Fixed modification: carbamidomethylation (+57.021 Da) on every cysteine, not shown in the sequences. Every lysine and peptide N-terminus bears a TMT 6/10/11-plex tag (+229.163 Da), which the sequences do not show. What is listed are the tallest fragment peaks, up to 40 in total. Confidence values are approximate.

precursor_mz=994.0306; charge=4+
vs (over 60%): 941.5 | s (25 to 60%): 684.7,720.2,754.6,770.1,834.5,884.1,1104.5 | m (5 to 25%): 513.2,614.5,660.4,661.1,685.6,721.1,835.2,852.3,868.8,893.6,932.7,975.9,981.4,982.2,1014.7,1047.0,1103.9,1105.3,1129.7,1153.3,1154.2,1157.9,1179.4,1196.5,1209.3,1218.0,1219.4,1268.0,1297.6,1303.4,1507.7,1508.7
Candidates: unassigned
Observed mass: 3972.093 Da

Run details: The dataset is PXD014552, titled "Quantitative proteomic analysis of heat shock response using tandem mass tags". Source species: Saccharomyces cerevisiae. Sample conditions: run type: fraction series; method: TMT 2-plex, multinotch SPS-MS3, Orbitrap Fusion; fraction: super-fraction 7. Fragment masses are of low resolution, good to about 0.5 m/z.